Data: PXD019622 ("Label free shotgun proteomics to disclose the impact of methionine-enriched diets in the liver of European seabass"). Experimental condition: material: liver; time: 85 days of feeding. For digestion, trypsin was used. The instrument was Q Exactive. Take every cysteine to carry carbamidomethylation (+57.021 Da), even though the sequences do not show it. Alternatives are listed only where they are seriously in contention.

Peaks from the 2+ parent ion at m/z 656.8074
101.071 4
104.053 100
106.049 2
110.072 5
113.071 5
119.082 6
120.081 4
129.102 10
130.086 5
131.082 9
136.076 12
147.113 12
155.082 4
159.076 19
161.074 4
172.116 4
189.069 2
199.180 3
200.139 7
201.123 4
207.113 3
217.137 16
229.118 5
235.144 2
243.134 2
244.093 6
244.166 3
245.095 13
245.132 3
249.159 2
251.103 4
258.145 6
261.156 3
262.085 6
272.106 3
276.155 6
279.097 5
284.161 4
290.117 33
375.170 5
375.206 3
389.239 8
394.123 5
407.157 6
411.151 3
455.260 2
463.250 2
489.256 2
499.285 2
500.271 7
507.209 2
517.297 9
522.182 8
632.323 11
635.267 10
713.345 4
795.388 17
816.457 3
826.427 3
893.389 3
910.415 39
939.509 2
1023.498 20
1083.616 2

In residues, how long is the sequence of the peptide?
The peptide is 11 residues long.

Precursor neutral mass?
1311.600 Da [(m/z − 1.00728) × 2].

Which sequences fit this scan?
TGMIDYDQLEK, probability 0.99

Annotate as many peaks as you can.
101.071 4 imm(Q)
104.053 100 imm(M)
106.049 2 ?
110.072 5 ?
113.071 5 ?
119.082 6 ?
120.081 4 ?
129.102 10 y1-H2O
130.086 5 y1-NH3
131.082 9 a2
136.076 12 imm(Y)
147.113 12 y1
155.082 4 ?
159.076 19 b2
161.074 4 internal GM-CO
172.116 4 ?
189.069 2 internal GM
199.180 3 ?
200.139 7 ?
201.123 4 internal ID-CO
207.113 3 ?
217.137 16 internal MI-CO
229.118 5 internal ID
235.144 2 ?
243.134 2 internal LE
244.093 6 internal DQ
244.166 3 ?
245.095 13 ?
245.132 3 internal MI
249.159 2 ?
251.103 4 internal DY-CO
258.145 6 y2-H2O
261.156 3 ?
262.085 6 ?
272.106 3 b3-H2O
276.155 6 y2
279.097 5 internal DY
284.161 4 ?
290.117 33 b3
375.170 5 ?
375.206 3 ?
389.239 8 y3
394.123 5 internal DYD
407.157 6 internal YDQ
411.151 3 ?
455.260 2 ?
463.250 2 ?
489.256 2 ?
499.285 2 y4-H2O
500.271 7 y4-NH3
507.209 2 internal IDYD
517.297 9 y4
522.182 8 internal DYDQ
632.323 11 y5
635.267 10 ?
713.345 4 ?
795.388 17 y6
816.457 3 ?
826.427 3 ?
893.389 3 y7-NH3
910.415 39 y7
939.509 2 ?
1023.498 20 y8
1083.616 2 ?